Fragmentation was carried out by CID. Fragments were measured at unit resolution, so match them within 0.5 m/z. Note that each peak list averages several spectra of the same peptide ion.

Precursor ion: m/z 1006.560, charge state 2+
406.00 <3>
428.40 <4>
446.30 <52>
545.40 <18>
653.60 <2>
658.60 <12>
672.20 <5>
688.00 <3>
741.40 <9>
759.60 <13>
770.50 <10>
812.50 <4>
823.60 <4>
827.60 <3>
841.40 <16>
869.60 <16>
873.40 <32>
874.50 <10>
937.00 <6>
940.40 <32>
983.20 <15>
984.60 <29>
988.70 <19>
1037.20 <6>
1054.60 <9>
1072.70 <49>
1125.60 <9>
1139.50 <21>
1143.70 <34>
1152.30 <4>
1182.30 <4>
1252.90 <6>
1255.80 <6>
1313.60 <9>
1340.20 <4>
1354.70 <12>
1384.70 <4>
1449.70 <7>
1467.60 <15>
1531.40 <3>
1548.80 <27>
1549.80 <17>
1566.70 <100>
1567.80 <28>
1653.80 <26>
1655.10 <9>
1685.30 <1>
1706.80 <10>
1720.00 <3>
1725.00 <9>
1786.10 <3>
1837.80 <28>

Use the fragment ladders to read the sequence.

Precursor: m/z 1006.560; charge: 2+; neutral mass: 2011.105 Da.

y-ion ladder, read starting at the C-terminus, from H2O plus a proton (19.018):
y(n) 446.30: +427.28 = a stretch that the mass alone does not identify
y(n) 545.40: +99.10 = V
y(n) 658.60: +113.20 = L/I
y(n) 759.60: +101.00 = T
y(n) 873.40: +113.80 = N
y(n) 1072.70: +199.30 = a gap that fits A + K/Q (order open)
y(n) 1143.70: +71.00 = A
y(n) 1313.60: +169.90 = a gap that fits A + V, or G + L/I (order open)
y(n) 1384.70: +71.10 = A
From the last y ion up to MH+: 627.41 = a stretch that the mass alone does not identify

b ladder (N-terminus first), start = proton (1.007):
b(n) 770.50: +769.49 = a stretch that the mass alone does not identify
b(n) 869.60: +99.10 = V
b(n) 940.40: +70.80 = A
b(n) 1139.50: +199.10 = a gap that fits A + K/Q (order open)
b(n) 1354.70: +215.20 = a gap that fits K/Q + S, or N + T (order open)
b(n) 1467.60: +112.90 = L/I
b(n) 1566.70: +99.10 = V
b(n) 1653.80: +87.10 = S
b(n) 1725.00: +71.20 = A
b(n) 1837.80: +112.80 = L/I
Final b -> MH+ less water: 156.30 = R

From b 770.50, y 1313.60 and the neutral mass: 70.98 = A

Putting the steps together: {627.41}AAVA{199.10}NTLVSALR. This is not a full sequence. Read L as L or I.

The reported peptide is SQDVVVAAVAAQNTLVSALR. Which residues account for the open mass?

SQDVVV accounts for the 627.41 gap (calc. 627.323).
AQ accounts for the 199.10 gap (calc. 199.096).
Whole peptide: calculated 2011.106 Da, measured 2011.105.

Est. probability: 0.99
Explained peaks: y4-H2O+ = 428.40; y4+ = 446.30; y5+ = 545.40; y6+ = 658.60; y7-H2O+ = 741.40; y7+ = 759.60; b8+ = 770.50; a9+ or y17++ = 841.40; b9+ = 869.60; y8+ = 873.40; y8+ 13C = 874.50; b10+ = 940.40; y9-NH3+ = 984.60; y10-H2O+ = 1054.60; y10+ = 1072.70; y11-H2O+ = 1125.60; b12+ = 1139.50; y11+ = 1143.70; y13+ = 1313.60; b14+ = 1354.70; y14+ = 1384.70; b15-H2O+ = 1449.70; b15+ = 1467.60; b16-H2O+ = 1548.80; b16+ = 1566.70; b16+ 13C = 1567.80; b17+ = 1653.80; b18-H2O+ = 1706.80; b18+ = 1725.00; b19+ = 1837.80